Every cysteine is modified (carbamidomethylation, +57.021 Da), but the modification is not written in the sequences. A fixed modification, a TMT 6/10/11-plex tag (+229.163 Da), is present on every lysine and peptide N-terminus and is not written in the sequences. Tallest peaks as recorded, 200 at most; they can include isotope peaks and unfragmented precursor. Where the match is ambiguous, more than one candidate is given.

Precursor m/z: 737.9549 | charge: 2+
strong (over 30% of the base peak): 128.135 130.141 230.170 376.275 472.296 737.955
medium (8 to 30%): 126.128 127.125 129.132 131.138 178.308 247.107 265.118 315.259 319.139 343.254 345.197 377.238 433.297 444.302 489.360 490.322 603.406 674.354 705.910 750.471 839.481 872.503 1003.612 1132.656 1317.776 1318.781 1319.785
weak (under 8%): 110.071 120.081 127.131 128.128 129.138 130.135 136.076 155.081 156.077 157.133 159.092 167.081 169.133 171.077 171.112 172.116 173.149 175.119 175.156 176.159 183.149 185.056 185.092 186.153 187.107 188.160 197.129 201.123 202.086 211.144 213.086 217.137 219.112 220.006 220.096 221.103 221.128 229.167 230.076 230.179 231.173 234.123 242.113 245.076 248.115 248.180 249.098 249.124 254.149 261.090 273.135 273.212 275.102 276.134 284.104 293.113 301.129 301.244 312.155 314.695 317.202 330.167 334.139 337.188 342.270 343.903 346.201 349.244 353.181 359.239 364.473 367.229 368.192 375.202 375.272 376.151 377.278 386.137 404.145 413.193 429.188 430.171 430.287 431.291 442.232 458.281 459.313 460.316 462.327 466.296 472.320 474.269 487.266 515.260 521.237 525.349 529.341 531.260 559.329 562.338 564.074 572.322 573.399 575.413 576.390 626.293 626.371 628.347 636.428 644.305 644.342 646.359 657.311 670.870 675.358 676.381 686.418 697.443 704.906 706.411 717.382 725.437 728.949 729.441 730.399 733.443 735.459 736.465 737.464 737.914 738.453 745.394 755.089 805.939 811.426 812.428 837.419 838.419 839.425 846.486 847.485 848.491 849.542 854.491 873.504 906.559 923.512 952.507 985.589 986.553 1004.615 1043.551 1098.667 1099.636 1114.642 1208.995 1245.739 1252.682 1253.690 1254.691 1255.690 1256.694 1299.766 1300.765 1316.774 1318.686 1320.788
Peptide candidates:
- IEPGVNFLK, very strong, 99%
Modified residues: only the fixed ones
Calculated monoisotopic mass: 1473.8961 Da
Share of listed intensity explained: 51%
Residues whose order the peaks leave open: none
Peak assignments:
| m/z | ion |
|---|---|
| 120.081 | imm(F) |
| 126.128 | tag reporter |
| 127.125 | tag reporter |
| 127.131 | tag reporter |
| 128.128 | tag reporter |
| 128.135 | tag reporter |
| 129.132 | tag reporter |
| 129.138 | tag reporter |
| 130.135 | tag reporter |
| 130.141 | tag reporter |
| 131.138 | tag reporter |
| 230.170 | whole tag |
| 231.173 | whole tag isotope |
| 254.149 | int. PGV |
| 315.259 | a1 |
| 343.254 | b1 |
| 367.229 | y4-NH3 2+ |
| 368.192 | int. PGVN |
| 375.202 | int. NFL |
| 376.275 | y1 |
| 377.278 | y1 isotope |
| 444.302 | a2 |
| 472.296 | b2 |
| 474.269 | int. VNFL |
| 489.360 | y2 |
| 515.260 | int. PGVNF |
| 626.371 | b4 |
| 628.347 | int. PGVNFL |
| 636.428 | y3 |
| 697.443 | a5 |
| 725.437 | b5 |
| 728.949 | parent-H2O 2+ |
| 729.441 | parent-NH3 2+ |
| 733.443 | y4-NH3 |
| 737.955 | parent 2+ |
| 738.453 | parent 2+ isotope |
| 750.471 | y4 |
| 839.481 | b6 |
| 849.542 | y5 |
| 906.559 | y6 |
| 986.553 | b7 |
| 1003.612 | y7 |
| 1004.615 | y7 isotope |
| 1099.636 | b8 |
| 1114.642 | y8-H2O |
| 1132.656 | y8 |

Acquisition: The sample analysed here came from Mus musculus. Recorded for this sample: material: jejunal tissue. The peptides result from digestion with trypsin. Setup: Orbitrap Fusion Lumos, HCD.